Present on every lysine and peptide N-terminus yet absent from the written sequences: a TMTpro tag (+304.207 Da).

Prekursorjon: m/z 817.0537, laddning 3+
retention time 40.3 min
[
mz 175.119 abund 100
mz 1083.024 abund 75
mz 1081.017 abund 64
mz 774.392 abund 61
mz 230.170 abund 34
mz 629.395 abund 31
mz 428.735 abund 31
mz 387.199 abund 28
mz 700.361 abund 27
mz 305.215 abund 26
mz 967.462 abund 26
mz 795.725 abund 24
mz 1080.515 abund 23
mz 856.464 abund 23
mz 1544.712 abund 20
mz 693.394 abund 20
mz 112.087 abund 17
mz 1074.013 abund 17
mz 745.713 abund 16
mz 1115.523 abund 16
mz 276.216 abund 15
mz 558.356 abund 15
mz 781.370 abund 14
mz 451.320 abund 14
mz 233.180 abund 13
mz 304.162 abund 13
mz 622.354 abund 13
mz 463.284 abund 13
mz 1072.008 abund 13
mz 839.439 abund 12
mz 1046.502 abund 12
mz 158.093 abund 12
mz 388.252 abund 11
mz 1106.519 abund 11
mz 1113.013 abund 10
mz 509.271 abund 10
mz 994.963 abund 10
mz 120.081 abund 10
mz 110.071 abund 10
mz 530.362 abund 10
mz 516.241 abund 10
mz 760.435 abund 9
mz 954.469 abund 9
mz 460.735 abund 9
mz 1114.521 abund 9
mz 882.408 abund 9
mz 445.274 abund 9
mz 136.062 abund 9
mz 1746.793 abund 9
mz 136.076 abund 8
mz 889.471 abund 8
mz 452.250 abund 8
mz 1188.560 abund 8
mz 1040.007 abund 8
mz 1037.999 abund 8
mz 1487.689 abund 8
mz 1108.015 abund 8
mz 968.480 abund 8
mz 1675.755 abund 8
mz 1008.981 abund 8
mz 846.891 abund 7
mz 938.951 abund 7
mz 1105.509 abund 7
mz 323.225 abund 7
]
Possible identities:
1) M(ox)GLAM(ox)GGGGGASFDRAIEMER [0.65]
2) M(ox)GLAMGGGGGASFDRAIEM(ox)ER [0.25]
Too few site-determining ions to place the modification firmly.
Measured neutral mass: 2448.139 Da
Explained peaks, assuming the first: 112.09: Imm-R-17, 120.08: Imm-F, 158.09: y1-17, 175.12: y1, 304.16: y2, 305.22: whole tag, 445.27: b2-64, 452.25: b1, 509.27: b2, 558.36: b3-64, 622.35: b3, 629.40: b4-64, 693.39: b4, 795.73: precursor-64^3+, 954.47: b7

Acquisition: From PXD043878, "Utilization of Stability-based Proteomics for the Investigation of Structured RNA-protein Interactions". Origin (species): Homo sapiens. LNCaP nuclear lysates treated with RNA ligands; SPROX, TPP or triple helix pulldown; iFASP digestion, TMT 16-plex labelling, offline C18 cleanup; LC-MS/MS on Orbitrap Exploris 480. Conditions of this sample: strain: LNCaP; material: nuclear lysate. The enzyme used for digestion was trypsin. Fragmentation was carried out by HCD, with Orbitrap Exploris 480 as the instrument.